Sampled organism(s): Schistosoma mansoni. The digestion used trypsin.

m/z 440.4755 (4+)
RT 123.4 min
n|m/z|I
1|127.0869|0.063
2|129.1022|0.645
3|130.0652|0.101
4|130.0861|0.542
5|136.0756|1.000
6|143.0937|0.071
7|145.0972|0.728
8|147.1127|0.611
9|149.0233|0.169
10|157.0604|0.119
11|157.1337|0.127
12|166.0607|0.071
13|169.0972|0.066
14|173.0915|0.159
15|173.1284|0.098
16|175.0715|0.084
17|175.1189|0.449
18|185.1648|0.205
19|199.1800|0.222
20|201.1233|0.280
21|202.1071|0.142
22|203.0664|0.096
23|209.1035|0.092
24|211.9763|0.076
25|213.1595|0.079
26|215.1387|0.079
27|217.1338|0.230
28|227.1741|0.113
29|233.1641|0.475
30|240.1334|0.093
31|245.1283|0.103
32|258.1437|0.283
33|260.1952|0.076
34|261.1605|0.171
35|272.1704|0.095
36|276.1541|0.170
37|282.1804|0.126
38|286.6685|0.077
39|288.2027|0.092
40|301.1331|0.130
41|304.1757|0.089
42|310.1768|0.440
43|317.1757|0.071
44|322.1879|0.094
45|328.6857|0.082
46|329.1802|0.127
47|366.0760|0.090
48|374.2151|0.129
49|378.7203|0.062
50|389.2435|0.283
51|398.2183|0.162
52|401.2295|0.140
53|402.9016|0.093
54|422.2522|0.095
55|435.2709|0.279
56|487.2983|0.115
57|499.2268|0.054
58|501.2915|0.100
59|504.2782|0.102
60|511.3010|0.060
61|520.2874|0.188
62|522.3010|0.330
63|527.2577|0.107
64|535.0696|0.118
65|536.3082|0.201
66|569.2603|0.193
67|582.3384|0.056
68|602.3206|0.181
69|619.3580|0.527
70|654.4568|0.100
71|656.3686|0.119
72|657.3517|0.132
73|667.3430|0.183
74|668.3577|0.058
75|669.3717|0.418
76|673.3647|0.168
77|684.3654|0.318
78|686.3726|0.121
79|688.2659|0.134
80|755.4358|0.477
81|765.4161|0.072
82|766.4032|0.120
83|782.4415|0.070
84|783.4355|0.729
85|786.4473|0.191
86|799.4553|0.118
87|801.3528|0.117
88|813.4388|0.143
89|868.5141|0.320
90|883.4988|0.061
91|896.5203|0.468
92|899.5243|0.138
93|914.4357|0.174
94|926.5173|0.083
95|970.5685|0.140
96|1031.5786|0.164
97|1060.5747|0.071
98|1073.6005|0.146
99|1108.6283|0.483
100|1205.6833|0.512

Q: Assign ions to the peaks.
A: y1 (147.1127), y2 (276.1541), y4 (536.3082), y5 (673.3647), y6 (786.4473), y7 (899.5243), y8 (970.5685), b2 (173.0915), y1-H2O (129.1022), y1-NH3 (130.0861), y2-H2O (258.1437), a2 (145.0972), int HAL (322.1879), int LHF (398.2183), int HALL (435.2709), int LLHF (511.3010), int HFLE (527.2577), imm Y (136.0756)

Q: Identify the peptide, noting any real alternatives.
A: TASDNYHALLHFLEK
Probability correct: 99%

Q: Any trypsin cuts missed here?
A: None present.